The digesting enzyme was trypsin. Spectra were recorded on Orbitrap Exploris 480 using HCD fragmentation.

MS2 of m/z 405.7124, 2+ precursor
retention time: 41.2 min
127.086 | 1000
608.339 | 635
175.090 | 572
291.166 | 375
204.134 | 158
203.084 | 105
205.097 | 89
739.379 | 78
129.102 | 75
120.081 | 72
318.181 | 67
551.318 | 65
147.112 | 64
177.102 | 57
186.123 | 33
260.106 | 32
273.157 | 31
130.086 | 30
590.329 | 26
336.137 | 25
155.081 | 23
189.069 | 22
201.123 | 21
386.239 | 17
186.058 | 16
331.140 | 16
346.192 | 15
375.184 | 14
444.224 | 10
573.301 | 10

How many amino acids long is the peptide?
8 residues in total.

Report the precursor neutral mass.
809.410 Da, i.e. (m/z − 1.00728) × 2.

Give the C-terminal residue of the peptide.
That is lysine (K).

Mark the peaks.
147.112 -> y1 +K, 204.134 -> y2 +G, 291.166 -> y3 +S, 551.318 -> y5 +FL, 608.339 -> y6 +G, 739.379 -> y7 +M, 203.084 -> b2 +AM, 260.106 -> b3 +G, 129.102 -> y1-H2O, 130.086 -> y1-NH3, 186.123 -> y2-H2O, 273.157 -> y3-H2O, 386.239 -> y4-H2O, 590.329 -> y6-H2O, 175.090 -> a2, 177.102 -> internal GF-CO, 189.069 -> internal MG, 201.123 -> internal LS, 205.097 -> internal GF, 318.181 -> internal GFL, 336.137 -> internal MGF, 120.081 -> F immonium

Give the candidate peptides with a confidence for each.
  AMGFLSGK, probability 0.99

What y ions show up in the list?
y1, y2, y3, y5, y6 and y7.

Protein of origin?
BnaCnng32920D protein (BnaCnng32920D, A0A078J5N2, Brassica napus), residues 285 to 292; number of other genes with the same peptide: 7.

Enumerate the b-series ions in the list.
b2 and b3.

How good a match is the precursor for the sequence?
Error -0.4 ppm vs. calculated m/z 405.7126.